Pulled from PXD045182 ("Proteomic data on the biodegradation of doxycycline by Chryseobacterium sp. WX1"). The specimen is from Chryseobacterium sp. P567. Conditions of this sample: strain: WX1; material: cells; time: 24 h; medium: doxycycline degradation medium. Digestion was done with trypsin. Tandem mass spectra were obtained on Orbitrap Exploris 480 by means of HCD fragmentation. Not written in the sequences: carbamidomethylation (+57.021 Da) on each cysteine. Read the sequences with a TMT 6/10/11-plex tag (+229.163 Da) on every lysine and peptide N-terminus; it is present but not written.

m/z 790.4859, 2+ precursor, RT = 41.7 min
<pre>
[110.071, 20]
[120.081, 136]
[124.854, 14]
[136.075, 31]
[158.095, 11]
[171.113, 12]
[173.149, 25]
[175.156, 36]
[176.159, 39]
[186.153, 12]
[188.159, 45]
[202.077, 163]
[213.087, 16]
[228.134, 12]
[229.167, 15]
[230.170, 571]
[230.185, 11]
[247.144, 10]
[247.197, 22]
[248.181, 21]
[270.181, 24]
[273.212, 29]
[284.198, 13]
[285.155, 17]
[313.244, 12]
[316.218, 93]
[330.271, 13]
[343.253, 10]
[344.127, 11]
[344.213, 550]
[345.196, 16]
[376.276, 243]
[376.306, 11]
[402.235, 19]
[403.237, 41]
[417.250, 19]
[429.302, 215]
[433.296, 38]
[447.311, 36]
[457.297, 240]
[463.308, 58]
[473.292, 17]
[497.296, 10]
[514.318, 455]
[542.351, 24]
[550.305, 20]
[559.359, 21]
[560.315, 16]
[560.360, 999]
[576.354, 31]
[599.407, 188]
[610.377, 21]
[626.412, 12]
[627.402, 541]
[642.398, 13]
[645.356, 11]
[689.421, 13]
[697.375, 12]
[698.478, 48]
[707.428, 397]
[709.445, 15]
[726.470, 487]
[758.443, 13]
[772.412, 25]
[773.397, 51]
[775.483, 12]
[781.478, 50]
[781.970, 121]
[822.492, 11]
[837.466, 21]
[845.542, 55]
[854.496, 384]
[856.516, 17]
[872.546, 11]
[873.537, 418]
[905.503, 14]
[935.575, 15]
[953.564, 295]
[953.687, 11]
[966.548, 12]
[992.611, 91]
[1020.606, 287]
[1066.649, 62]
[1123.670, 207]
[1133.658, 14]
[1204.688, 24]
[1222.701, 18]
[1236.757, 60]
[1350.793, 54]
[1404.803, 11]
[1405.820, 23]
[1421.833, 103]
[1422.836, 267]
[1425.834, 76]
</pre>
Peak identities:
- y1, 376.276
- y2, 463.308
- y3, 560.360
- y4, 707.428
- y5, 854.496
- y6, 953.564
- y7, 1066.649
- y8, 1123.670
- y9, 1236.757
- b1, 344.213
- b2, 457.297
- b3, 514.318
- b4, 627.402
- b5, 726.470
- b6, 873.537
- b7, 1020.606
- b9, 1204.688
- y3-18, 542.351
- y4-18, 689.421
- y5-17, 837.466
- b3-17, 497.296
- b4-17, 610.377
- b5-17, 709.445
- b6-17, 856.516
- a1, 316.218
- a2, 429.302
- a4, 599.407
- a5, 698.478
- a6, 845.542
- a7, 992.611
- precursor-18^2+, 781.478
- precursor-17^2+, 781.970
- int. LG, 171.113
- int. VF, 247.144
- int. GIV, 270.181
- int. LGI, 284.198
- int. GIVF, 417.250
- immonium F, 120.081
- cleaved tag, 230.170
Sequence: NLGIVFFPSK (99%)
Modified residues: only the fixed ones
Calculated monoisotopic mass: 1578.9539 Da
Precursor error: +2.1 ppm
Backbone bonds with an ion: 9 of 9
Source protein: Periplasmic chaperone PpiD (EU348_13335, A0A411DP82)
Observed mass: 1578.957 Da